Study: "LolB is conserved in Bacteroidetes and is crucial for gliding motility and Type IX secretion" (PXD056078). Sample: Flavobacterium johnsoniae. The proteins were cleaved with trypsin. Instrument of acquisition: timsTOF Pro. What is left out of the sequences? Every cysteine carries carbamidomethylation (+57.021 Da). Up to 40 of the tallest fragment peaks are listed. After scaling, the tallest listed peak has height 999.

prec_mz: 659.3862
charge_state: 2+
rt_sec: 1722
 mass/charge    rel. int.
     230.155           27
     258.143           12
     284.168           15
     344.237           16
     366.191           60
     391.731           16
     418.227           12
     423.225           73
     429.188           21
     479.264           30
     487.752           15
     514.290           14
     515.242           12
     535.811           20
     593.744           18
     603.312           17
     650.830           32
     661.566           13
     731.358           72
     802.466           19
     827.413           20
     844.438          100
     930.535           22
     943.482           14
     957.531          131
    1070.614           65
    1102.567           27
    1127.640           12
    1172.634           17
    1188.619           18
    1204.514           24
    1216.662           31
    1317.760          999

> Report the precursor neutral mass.
The calculation (m/z − 1.00728) × 2 returns 1316.758 Da.

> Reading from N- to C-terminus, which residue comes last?
Lysine [K].

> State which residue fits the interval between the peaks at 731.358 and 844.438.
A difference of 113.080 is observed; it matches leucine or isoleucine (L/I), residue mass 113.084.

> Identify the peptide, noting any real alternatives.
NRFNAQIIITK - confident

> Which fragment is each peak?
418.227 (b3+); 731.358 (b6+); 844.438 (b7+); 957.531 (b8+); 479.264 (b8++); 1070.614 (b9+); 535.811 (b9++); 515.242 (b4-NH3+); 827.413 (b7-NH3+); 1317.760 (prec+)

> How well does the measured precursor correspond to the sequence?
The calculated m/z is 659.3855, so the error is +1.0 ppm.

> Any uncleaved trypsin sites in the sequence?
Missed after R2; count 1.

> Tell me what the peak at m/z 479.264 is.
For m/z 479.264, the assignment is b8++: the first 8 residues (NRFNAQII), charge 2+.